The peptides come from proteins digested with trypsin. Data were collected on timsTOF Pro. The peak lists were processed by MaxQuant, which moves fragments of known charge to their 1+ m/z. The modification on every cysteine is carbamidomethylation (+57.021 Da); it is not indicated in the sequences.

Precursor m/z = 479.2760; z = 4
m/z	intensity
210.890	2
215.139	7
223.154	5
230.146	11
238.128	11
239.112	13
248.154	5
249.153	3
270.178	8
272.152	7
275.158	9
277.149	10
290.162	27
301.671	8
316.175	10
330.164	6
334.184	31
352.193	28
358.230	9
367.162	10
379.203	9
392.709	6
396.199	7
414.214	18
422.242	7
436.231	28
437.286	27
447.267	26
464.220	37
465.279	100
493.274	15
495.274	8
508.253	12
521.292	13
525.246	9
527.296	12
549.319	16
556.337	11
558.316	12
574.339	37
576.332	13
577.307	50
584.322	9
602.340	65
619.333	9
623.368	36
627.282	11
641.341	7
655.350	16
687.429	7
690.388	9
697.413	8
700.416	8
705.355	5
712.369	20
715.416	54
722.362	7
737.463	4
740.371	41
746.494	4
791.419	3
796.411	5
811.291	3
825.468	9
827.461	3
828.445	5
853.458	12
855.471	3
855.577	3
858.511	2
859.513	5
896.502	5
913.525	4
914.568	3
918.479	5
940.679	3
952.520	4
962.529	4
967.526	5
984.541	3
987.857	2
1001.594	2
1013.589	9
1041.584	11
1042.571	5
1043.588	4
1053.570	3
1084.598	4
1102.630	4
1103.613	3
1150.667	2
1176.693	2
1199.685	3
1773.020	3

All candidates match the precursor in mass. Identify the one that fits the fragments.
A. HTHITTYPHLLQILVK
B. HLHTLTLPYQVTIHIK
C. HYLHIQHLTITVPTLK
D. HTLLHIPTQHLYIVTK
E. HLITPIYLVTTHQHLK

D, peptide HTLLHIPTQHLYIVTK.

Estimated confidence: 0.99
Peak identities:
  465.28 b4
  602.34 b5
  715.42 b6
  577.31 internal-PTQHL
  740.37 internal-PTQHLY
  574.34 a5
  464.22 internal-PTQH
  623.37 y5
  334.18 b3-H2O
  352.19 b3
  437.29 a4
  447.27 b4-H2O
  414.21 internal-HLY
  521.29 b9(2+)
  239.11 b2
  527.30 internal-HLYI
  1041.58 b9
  230.15 y2-H2O
  1013.59 a9
  379.20 internal-QHL
  825.47 b14-NH3(2+)
  584.32 b5-H2O
  697.41 b6-H2O
  301.67 b5(2+)
  687.43 a6
  248.15 y2
  1102.63 y9
  1084.60 y9-H2O
  913.53 b8
  984.54 y8-NH3
  1199.69 y10
  1001.59 y8